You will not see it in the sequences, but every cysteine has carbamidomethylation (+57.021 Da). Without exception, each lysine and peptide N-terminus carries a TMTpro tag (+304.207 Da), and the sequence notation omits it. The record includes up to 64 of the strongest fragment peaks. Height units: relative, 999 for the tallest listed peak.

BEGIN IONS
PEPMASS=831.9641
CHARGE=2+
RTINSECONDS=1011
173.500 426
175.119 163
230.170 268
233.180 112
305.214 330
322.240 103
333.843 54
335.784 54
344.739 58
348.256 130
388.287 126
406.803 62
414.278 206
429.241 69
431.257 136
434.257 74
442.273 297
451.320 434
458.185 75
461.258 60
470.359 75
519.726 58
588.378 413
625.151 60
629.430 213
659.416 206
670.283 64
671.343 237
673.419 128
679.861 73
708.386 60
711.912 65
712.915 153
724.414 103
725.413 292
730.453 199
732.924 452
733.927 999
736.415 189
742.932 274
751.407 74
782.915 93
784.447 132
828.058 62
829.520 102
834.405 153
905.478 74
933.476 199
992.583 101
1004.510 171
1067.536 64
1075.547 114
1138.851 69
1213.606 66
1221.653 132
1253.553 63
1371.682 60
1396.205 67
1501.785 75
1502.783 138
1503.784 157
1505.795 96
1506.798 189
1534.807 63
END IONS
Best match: HGGDYVAAHK 0.99
Modifications: only the fixed ones
Molecular formula: C62[13C]14H117N17[15N]4O20
Calculated monoisotopic mass: 1661.9135 Da
Intensity explained: 33%
Peaks accounted for: intact tag = 305.214, a(1) = 414.278, b(1) = 442.273, y(1) = 451.320, y(2) = 588.378, y(3) = 659.416, b(4) = 671.343, y(4) = 730.453, y(5) = 829.520, b(5) = 834.405, a(6) = 905.478, b(6) = 933.476, y(6) = 992.583, b(7) = 1004.510, b(8) = 1075.547, y(9) = 1221.653

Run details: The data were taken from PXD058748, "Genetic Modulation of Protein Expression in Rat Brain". Biological source: Rattus norvegicus. Sample details: material: whole brain. Peptides were generated by digestion with trypsin. The peptide ions were fragmented by HCD; the mass spectrometer was Orbitrap Fusion.